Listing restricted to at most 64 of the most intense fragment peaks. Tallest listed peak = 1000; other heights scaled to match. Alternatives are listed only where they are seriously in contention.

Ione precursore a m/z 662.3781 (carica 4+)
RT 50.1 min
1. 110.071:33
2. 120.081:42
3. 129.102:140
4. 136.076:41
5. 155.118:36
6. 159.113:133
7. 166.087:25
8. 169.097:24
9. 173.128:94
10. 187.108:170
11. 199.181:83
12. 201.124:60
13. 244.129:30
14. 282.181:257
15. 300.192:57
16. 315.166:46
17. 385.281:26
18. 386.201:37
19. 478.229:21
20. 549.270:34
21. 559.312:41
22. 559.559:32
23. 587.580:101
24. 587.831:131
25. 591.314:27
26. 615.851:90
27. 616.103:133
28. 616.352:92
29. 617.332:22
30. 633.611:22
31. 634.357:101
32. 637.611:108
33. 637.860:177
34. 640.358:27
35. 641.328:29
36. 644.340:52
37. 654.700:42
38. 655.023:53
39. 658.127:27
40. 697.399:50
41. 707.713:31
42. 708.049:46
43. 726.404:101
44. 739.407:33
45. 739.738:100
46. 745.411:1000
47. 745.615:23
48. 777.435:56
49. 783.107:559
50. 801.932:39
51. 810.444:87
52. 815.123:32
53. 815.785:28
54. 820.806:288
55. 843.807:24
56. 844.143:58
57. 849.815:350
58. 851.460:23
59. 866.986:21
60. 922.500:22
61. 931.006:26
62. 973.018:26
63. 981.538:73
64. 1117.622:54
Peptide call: VSLIGSKTQIPTQRYGRRPYGVGL - fairly high
Elemental formula: C118H196N36O33; Precursor error: +2.5 ppm; Bond coverage: 10 of 23; Measured neutral mass: 2645.483 Da
Ions assigned:
| m/z | ion |
|---|---|
| 136.076 | imm. Y |
| 159.113 | a2 |
| 169.097 | b2-H2O |
| 173.128 | internal-SL-CO |
| 187.108 | b2 |
| 201.124 | internal-SL |
| 282.181 | b3-H2O |
| 300.192 | b3 |
| 587.580 | y21⁴⁺ |
| 587.831 | y21⁴⁺+i |
| 615.851 | y22⁴⁺ |
| 616.103 | y22⁴⁺+i |
| 616.352 | y22⁴⁺+2i |
| 637.611 | y23⁴⁺ |
| 637.860 | y23⁴⁺+i |
| 654.700 | y17³⁺ |
| 658.127 | prec-NH3⁴⁺ |
| 697.399 | y18³⁺ |
| 726.404 | y19³⁺ |
| 745.411 | y20³⁺ |
| 783.107 | y21³⁺ |
| 801.932 | y14-NH3²⁺ |
| 810.444 | y14²⁺ |
| 820.806 | y22³⁺ |
| 849.815 | y23³⁺ |
| 866.986 | y15²⁺ |
| 922.500 | y16-NH3²⁺ |
| 931.006 | y16²⁺ |
| 973.018 | y17-NH3²⁺ |
| 981.538 | y17²⁺ |
| 1117.622 | y20²⁺ |

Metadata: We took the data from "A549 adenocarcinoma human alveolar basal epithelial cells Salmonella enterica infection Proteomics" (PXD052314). Species in the dataset: Escherichia coli and Homo sapiens. Sample conditions: strain: A549; material: cells. Sample preparation did not include digestion with a protease. The spectra come from Orbitrap Exploris 480, and fragmentation was by HCD.